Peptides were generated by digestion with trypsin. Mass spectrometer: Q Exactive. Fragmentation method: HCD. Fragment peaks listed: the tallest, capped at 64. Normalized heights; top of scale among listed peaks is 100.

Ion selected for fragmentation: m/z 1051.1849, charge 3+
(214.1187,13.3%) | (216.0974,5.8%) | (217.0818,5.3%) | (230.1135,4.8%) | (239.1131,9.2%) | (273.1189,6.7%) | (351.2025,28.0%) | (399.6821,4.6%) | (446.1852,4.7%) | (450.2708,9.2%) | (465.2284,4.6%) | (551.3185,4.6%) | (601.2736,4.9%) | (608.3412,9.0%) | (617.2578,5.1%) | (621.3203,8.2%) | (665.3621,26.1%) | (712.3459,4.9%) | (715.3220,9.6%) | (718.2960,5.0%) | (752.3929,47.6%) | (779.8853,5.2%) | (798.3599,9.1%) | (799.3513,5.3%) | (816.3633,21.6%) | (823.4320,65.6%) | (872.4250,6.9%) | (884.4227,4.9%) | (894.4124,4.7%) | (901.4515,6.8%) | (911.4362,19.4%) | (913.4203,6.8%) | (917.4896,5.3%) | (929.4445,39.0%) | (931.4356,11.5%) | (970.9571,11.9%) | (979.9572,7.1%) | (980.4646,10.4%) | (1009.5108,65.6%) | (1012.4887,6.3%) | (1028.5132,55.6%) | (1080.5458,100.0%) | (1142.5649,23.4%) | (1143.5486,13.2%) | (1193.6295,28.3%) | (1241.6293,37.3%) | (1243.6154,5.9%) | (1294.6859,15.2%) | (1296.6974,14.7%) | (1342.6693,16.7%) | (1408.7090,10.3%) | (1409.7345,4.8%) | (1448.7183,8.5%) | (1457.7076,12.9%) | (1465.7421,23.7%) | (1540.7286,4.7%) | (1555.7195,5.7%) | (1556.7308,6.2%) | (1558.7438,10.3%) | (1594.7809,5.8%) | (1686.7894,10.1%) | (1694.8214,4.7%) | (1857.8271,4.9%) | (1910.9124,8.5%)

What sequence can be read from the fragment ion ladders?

Since the precursor at m/z 1051.1849 has charge 3+, its neutral mass is 3150.533 Da.

y series, read from the C-terminus, beginning at water plus a proton (19.018):
y 351.2025: +332.1847 = a stretch that the mass alone does not identify
y 450.2708: +99.0683 = V
y 551.3185: +101.0477 = T
y 608.3412: +57.0227 = G
y 665.3621: +57.0209 = G
y 752.3929: +87.0308 = S
y 823.4320: +71.0391 = A
y 1009.5108: +186.0788 = W
y 1080.5458: +71.0350 = A
y 1193.6295: +113.0837 = L/I
y 1294.6859: +101.0564 = T
y 1408.7090: +114.0231 = N
y 1465.7421: +57.0331 = G
y 1910.9124: +445.1703 = a stretch that the mass alone does not identify
Last y ion to MH+: 1240.63 = a stretch that the mass alone does not identify

b series | from N-terminus | start H+ (1.007):
b2 239.1131: +238.1058 = a mass that would fit H + T
b 601.2736: +362.1605 = a stretch that the mass alone does not identify
b 715.3220: +114.0484 = N
b 816.3633: +101.0413 = T
b 929.4445: +113.0812 = L/I
b 1028.5132: +99.0687 = V
b 1142.5649: +114.0517 = N
b 1241.6293: +99.0644 = V
b 1342.6693: +101.0400 = T
b 1457.7076: +115.0383 = D
b 1558.7438: +101.0362 = T
b 1686.7894: +128.0456 = Q

Sequence with mass gaps: [238.1058 Da][362.1605 Da]NTLVNVTDTQGNTLAWASGGTV[332.1847 Da]. L stands for leucine or isoleucine, which have the same mass.

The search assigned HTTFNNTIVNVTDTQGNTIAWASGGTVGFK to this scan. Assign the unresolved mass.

HT accounts for the 238.1058 gap (calc. 238.107).
TFN accounts for the 362.1605 gap (calc. 362.159).
GFK accounts for the 332.1847 gap (calc. 332.185).
Calculated mass 3150.537 Da; observed 3150.533 Da.

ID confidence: 0.99
Ions assigned:
214.12: int(VN)
216.10: int(NT)
217.08: int(TD)
230.11: int(TQ)
239.11: b2
273.12: int(GNT)
351.20: y3
399.68: b7-H2O(2+)
446.19: int(TDTQ)
450.27: y4
465.23: b8(2+)
551.32: y5
601.27: b5
608.34: y6
621.32: b11(2+)
665.36: y7
715.32: b6
752.39: y8
779.89: b14(2+)
798.36: b7-H2O
816.36: b7
823.43: y9
872.43: b16(2+)
901.45: a8
911.44: b8-H2O
929.44: b8
970.96: b18-H2O(2+)
979.96: b18(2+)
980.46: b18(2+) 13C
1009.51: y10
1028.51: b9
1080.55: y11
1142.56: b10
1193.63: y12
1241.63: b11
1294.69: y13
1342.67: b12
1408.71: y14
1448.72: y15-NH3
1457.71: b13
1465.74: y15
1540.73: b14-H2O
1558.74: b14
1686.79: b15
1694.82: y17
1910.91: y19